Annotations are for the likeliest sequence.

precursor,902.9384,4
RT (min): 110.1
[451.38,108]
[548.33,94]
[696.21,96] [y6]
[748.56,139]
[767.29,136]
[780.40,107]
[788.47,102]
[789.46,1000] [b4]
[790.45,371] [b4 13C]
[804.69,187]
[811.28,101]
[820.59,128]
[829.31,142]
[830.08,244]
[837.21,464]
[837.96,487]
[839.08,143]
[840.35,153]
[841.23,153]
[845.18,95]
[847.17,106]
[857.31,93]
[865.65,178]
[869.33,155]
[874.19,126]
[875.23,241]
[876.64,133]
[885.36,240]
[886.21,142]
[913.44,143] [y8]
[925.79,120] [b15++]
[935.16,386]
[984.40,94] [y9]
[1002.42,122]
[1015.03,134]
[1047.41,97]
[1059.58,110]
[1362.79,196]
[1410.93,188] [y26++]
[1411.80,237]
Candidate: (+304.21)-WIGQPPGLNEVLAGLELEDEC(+57.02)AGC(+57.02)TDGTFR
Est. probability: 60%
Observed mass: 3607.724 Da

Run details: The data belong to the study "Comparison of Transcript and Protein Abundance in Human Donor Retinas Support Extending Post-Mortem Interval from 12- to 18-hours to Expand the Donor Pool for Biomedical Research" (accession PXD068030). Source organism: Homo sapiens. Sample conditions: material: retina (macular punch inferior to fovea); mixed in multiplex: post-mortem interval 12 h and 18 h, 7 donors; fraction: high pH fraction 27% acetonitrile. Proteins were proteolysed with trypsin. The mass spectrometer used was Orbitrap Eclipse, with CID as the fragmentation method. Fragment masses are of low resolution, good to about 0.5 m/z.